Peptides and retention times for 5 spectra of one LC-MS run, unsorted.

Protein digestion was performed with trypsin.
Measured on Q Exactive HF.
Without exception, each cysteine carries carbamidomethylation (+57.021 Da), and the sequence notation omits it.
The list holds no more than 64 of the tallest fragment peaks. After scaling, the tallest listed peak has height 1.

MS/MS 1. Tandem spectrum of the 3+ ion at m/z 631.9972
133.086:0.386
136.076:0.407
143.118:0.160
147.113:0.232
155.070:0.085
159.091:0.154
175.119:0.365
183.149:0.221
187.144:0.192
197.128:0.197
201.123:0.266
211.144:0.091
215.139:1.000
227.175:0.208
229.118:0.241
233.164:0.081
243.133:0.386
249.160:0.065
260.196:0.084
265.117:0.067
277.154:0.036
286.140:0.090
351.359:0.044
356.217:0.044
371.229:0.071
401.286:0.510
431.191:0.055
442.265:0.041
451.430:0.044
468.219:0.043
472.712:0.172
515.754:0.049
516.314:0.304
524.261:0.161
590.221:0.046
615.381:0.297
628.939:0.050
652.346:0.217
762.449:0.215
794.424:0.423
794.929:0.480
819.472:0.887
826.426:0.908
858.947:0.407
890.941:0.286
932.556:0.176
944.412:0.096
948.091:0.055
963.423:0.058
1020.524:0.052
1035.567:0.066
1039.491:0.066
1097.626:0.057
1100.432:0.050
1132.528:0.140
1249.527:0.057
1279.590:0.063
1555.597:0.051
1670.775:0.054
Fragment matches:
175.119: y1
401.286: y3
516.314: y4
615.381: y5
762.449: y6
819.472: y7
932.556: y8
826.426: y14++
890.941: y15++
243.133: b2
431.191: b7++
1132.528: b10
1279.590: b11
794.424: y14-CH4SO++
858.947: y15-CH4SO++
944.412: b8-H2O
472.712: b8-H2O++
215.139: a2
201.123: int(DL-CO)
227.175: int(LL)
229.118: int(DL)
794.929: y14-CH4SO++ 13C
Call: LEGEREM(+15.99)TLGFVDLLR [secure]
RT: 60.0 min

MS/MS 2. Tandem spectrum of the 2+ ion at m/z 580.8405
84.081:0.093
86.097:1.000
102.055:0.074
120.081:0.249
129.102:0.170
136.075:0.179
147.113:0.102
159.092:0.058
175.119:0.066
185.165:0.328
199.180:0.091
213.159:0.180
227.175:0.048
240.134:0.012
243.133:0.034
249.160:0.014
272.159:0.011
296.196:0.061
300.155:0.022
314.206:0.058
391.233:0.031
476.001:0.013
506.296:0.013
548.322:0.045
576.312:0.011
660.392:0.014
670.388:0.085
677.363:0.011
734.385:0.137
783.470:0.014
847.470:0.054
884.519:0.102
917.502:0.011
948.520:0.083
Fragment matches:
175.119: y1
548.322: y4
677.363: y5
734.385: y6
847.470: y7
948.520: y8
213.159: b2
314.206: b3
670.388: y6-CH4SO
783.470: y7-CH4SO
884.519: y8-CH4SO
296.196: b3-H2O
185.165: a2
243.133: int(EI)
272.159: int(TLG)
300.155: int(LGE)
86.097: immonium L/I
102.055: immonium E
Call: IVTLGEIM(+15.99)LR [secure]
RT: 51.7 min

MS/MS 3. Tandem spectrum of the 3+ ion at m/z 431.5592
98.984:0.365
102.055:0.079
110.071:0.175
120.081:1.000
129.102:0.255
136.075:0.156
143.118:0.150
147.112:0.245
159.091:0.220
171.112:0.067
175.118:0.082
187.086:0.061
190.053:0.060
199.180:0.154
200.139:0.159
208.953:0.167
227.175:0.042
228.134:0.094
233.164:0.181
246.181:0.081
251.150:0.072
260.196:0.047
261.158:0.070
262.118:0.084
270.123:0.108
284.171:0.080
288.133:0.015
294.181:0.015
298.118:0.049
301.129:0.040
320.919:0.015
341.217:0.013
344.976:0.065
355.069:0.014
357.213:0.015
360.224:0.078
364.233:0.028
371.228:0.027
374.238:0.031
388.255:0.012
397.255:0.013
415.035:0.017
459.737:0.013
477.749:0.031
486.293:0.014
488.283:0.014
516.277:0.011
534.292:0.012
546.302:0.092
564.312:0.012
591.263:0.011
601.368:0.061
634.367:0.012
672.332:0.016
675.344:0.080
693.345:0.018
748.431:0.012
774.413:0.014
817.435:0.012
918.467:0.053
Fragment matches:
147.112: y1
284.171: y2
397.255: y3
675.344: y5
774.413: y6
918.467: y8
459.737: y8++
516.277: y9++
262.118: b2
129.102: y1-H2O
357.213: int(LGSV)
110.071: immonium H
120.081: immonium F
136.075: immonium Y
Call: FNLGSVDYLHK [secure]
RT: 40.6 min

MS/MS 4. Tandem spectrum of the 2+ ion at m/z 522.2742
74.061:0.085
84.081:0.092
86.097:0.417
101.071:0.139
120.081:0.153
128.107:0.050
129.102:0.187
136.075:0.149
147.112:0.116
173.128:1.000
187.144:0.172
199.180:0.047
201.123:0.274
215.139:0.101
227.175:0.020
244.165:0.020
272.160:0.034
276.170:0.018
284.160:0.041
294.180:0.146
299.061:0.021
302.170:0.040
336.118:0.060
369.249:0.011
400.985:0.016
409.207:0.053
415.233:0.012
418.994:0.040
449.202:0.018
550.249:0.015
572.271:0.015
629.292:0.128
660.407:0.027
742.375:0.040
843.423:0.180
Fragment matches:
147.112: y1
294.180: y2
409.207: y3
572.271: y4
629.292: y5
742.375: y6
843.423: y7
201.123: b2
302.170: b3
129.102: y1-H2O
276.170: y2-H2O
284.160: b3-H2O
74.061: a1
173.128: a2
187.144: int(TL-CO)
215.139: int(TL)
272.160: int(TLG)
336.118: int(GYD)
449.202: int(LGYD)
84.081: immonium K-NH3
86.097: immonium L/I
120.081: immonium F
136.075: immonium Y
Call: TVTLGYDFK [secure]
RT: 38.9 min

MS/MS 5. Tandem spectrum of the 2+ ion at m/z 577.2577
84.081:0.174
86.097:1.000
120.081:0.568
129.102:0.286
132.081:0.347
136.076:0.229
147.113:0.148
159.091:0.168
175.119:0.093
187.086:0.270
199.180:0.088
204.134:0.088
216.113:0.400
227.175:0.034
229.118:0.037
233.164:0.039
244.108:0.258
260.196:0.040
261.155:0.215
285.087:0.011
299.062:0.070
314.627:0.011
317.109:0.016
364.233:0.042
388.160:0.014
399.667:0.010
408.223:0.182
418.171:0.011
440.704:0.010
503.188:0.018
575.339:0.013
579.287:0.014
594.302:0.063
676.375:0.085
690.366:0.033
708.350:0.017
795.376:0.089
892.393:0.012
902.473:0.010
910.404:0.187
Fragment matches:
147.113: y1
204.134: y2
261.155: y3
408.223: y4
594.302: y5
708.350: y6
795.376: y7
910.404: y8
244.108: b2
129.102: y1-H2O
892.393: y8-H2O
216.113: a2
317.109: int(DSN)
388.160: int(SNW)
503.188: int(WDSN)
84.081: immonium K-NH3
120.081: immonium F
159.091: immonium W
Call: GWDSNWFGGK [secure]
RT: 52.8 min